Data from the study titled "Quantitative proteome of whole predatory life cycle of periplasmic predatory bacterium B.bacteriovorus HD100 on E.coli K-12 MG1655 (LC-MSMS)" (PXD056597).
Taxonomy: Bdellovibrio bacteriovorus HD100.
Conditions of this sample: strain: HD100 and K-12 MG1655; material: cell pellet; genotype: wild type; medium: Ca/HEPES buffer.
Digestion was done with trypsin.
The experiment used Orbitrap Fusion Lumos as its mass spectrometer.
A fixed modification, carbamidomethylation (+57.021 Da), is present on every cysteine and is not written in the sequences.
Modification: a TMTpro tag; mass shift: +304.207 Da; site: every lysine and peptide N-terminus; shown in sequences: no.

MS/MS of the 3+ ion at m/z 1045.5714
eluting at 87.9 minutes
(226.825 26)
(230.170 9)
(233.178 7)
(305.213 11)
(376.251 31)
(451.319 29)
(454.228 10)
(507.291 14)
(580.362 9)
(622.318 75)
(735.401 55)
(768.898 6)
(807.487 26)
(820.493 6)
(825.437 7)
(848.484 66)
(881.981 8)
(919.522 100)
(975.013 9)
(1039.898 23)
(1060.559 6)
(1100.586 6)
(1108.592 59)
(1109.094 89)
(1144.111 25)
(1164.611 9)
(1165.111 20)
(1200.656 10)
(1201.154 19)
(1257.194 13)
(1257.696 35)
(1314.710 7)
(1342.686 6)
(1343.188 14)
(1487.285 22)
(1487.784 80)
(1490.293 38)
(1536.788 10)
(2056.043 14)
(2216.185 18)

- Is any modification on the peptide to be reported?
  No.

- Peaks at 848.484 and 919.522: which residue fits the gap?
  Subtraction gives 71.038, which matches the residue mass of alanine (A) (71.037).

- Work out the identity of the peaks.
  451.32 is y1+ +K; 580.36 is y2+ +E; 807.49 is y4+ +NL; 1536.79 is y11+; 768.90 is y11++; 825.44 is y12++ +I; 881.98 is y13++ +I; 975.01 is y15++ +GE; 2216.19 is y18+ +PGI; 1108.59 is y18++; 1144.11 is y19++ +A; 1200.66 is y20++ +L; 1257.19 is y21++ +L; 1314.71 is y22++ +D; 376.25 is b1+ +A; 507.29 is b2+ +M; 622.32 is b3+ +D; 735.40 is b4+ +L; 848.48 is b5+ +L; 919.52 is b6+ +A; 1164.61 is b20++; 1342.69 is b23++ +NLE; 820.49 is a5+; 1039.90 is p-NH3+++; 454.23 is int(PGIGE); 305.21 is cleaved tag; 1109.09 is y18++ M+1; 1165.11 is b20++ M+1; 1201.15 is y20++ M+1; 1257.70 is y21++ M+1; 1343.19 is b23++ M+1

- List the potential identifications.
  AMDLLAPGIGEIIGGSQREDNLEK
Confidence: 99%

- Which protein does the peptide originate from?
  Asparagine--tRNA ligase (asnS, Q6MP15), residues 427 to 450.

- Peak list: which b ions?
  b1, b2, b3, b4, b5, b6, b20 and b23.